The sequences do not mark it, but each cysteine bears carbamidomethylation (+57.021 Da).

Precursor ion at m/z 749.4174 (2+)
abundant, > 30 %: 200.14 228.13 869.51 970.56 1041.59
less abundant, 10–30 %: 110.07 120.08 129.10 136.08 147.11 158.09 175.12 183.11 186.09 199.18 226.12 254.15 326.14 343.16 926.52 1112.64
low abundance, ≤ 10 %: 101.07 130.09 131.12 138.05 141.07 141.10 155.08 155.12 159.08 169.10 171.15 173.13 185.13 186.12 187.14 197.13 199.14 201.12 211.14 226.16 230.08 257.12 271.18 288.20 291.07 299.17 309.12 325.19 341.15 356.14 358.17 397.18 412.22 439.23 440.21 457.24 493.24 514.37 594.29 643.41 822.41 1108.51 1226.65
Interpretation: GTINAATPEELLLR (near certain)
Mods: none; Formula: C65H112N18O22; Calculated mass: 1496.8199 Da; Mass error: +0.3 ppm; Share of listed intensity explained: 58%; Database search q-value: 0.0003; Order not fixed by the main ion series: G1-T2, P8-E9
Matched peaks:
- 175.12: y(1)
- 288.20: y(2)
- 514.37: y(4)
- 643.41: y(5)
- 869.51: y(7)
- 970.56: y(8)
- 1041.59: y(9)
- 1112.64: y(10)
- 1226.65: y(11)
- 159.08: b(2)
- 457.24: b(5)
- 158.09: y(1)-NH3
- 271.18: y(2)-NH3
- 141.07: b(2)-H2O
- 254.15: b(3)-H2O
- 439.23: b(5)-H2O
- 440.21: b(5)-NH3
- 186.09: internal NA
- 200.14: internal IN-CO
- 228.13: internal IN
- 257.12: internal NAA
- 299.17: internal INA
- 356.14: internal PEE
- 358.17: internal NAAT

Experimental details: Digestion was done with trypsin. The instrument used was Q Exactive. Note that fragments of known charge are reported as if singly charged.